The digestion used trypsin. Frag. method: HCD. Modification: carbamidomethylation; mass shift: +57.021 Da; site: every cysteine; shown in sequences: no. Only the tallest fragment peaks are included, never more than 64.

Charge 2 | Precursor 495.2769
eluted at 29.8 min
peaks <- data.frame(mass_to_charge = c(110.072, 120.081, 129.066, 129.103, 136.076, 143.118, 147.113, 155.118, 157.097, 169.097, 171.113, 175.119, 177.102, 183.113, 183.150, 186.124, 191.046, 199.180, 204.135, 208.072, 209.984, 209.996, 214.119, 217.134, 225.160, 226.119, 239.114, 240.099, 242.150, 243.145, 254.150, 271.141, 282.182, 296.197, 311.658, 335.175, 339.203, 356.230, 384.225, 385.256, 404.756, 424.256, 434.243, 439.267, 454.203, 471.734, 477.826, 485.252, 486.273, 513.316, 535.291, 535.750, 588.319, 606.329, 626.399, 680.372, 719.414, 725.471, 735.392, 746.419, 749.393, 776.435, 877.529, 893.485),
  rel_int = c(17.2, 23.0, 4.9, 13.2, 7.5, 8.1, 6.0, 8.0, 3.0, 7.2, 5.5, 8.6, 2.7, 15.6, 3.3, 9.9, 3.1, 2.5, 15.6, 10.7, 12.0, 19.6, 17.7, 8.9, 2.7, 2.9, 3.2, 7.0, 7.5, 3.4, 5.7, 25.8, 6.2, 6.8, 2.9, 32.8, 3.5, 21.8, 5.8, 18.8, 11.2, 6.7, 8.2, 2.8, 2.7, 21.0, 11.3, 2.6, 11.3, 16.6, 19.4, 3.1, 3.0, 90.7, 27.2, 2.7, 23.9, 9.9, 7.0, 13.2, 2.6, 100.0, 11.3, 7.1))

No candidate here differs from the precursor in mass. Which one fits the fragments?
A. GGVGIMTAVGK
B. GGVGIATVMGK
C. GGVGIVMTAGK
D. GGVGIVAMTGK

(B)

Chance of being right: 0.99
Ion assignments: 129.103 is y1-H2O, 143.118 is internal-GI-CO, 147.113 is y1, 157.097 is internal-GV, 171.113 is internal-GI, 186.124 is a3, 204.135 is y2, 214.119 is b3, 242.150 is internal-GIA, 243.145 is a4, 271.141 is b4, 335.175 is y3, 356.230 is a5, 384.225 is b5, 434.243 is y4, 486.273 is p-H2O²⁺, 535.291 is y5, 588.319 is y6-H2O, 606.329 is y6, 719.414 is y7, 776.435 is y8